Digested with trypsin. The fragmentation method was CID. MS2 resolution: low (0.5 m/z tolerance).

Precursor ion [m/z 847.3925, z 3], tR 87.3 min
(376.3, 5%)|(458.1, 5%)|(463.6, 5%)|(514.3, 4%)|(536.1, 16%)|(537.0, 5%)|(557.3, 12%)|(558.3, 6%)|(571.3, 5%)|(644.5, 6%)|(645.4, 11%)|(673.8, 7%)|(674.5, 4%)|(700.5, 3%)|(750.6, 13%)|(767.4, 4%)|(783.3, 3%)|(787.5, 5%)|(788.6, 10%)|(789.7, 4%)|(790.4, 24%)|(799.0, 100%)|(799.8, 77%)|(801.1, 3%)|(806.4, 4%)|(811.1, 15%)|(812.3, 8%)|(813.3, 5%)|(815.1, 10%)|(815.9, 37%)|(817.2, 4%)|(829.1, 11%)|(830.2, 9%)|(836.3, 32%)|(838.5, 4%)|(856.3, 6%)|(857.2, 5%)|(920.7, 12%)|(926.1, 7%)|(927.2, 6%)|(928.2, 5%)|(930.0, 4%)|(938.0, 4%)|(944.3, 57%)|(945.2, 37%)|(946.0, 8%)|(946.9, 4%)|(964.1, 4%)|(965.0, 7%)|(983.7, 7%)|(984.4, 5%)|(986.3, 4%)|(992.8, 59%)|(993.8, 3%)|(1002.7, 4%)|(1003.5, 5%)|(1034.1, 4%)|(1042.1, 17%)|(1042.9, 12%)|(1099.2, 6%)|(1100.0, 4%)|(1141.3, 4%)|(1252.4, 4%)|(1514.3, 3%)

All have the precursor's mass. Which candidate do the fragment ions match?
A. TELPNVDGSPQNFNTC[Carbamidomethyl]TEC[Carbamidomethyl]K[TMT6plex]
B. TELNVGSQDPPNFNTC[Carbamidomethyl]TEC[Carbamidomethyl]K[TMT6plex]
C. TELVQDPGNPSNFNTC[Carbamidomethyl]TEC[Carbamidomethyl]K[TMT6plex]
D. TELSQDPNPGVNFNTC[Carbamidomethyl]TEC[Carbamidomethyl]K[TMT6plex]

Answer: B
For the b and y ions, the match counts are 12 for A, 21 for B, 12 for C and 11 for D.

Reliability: 99%
Ions assigned: {"376.3": "y_1", "458.1": "b_4", "514.3": "y_6^2", "536.1": "y_2", "537.0": "y_2 M+1", "557.3": "b_5", "558.3": "b_5 M+1", "750.6": "y_10^2", "799.0": "y_11^2", "811.1": "b_8-H2O", "829.1": "b_8", "856.3": "y_12^2", "920.7": "y_13^2", "944.3": "b_9", "945.2": "b_9 M+1", "992.8": "y_15^2", "1042.1": "y_16^2", "1141.3": "y_7", "1252.4": "b_12"}